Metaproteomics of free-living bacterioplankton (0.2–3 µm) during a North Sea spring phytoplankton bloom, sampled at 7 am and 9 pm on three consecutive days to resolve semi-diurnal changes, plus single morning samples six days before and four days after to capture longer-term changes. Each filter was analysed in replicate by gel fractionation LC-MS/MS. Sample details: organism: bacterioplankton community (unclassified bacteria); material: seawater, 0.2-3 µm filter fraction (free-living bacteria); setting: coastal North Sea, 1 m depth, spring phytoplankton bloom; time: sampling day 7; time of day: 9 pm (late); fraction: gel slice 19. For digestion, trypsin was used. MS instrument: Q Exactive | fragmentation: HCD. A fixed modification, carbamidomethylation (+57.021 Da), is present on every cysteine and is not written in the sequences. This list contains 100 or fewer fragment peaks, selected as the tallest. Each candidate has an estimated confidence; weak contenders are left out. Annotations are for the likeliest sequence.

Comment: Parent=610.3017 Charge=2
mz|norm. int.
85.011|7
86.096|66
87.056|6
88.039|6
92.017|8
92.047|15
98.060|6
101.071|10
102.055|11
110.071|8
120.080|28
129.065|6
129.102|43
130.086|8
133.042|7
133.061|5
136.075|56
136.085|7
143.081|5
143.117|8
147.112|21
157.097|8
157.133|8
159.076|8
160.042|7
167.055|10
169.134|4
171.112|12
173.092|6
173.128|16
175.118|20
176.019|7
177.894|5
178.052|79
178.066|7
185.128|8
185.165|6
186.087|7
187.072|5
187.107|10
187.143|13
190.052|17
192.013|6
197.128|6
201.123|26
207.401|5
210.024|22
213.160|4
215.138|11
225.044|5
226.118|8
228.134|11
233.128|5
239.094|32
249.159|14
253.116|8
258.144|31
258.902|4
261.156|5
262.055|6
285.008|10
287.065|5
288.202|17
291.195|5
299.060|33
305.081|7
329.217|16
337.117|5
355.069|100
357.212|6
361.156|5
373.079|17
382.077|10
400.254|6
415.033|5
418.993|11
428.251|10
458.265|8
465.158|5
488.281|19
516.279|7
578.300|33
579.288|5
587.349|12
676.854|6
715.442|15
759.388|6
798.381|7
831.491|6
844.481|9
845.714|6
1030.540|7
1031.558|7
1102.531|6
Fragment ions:
175.118  y1 +R
288.202  y2 +L
488.281  y4 +AE
587.349  y5 +V
715.442  y6 +K
844.481  y7 +E
458.265  y8++ +A
1030.540  y9 +D
190.052  b1 +[Acetyl]-M[Oxidation]
305.081  b2 +D
287.065  b2-H2O
578.300  precursor-CH4SO++
86.096  Imm-L/I
88.039  Imm-D
102.055  Imm-E
Proposed peptides: {"[Acetyl]-M[Oxidation]DAEKVAELR": "99%"}
PTMs: acetylation on the N-terminus and oxidation on M1
Elemental formula: C50H86N14O19S
Theoretical neutral mass: 1218.5914 Da
Intensity explained: 20%
Bond coverage: 8 of 9
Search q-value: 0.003
Precursor neutral mass: 1218.589 Da
Residues whose order the peaks leave open: A7-E8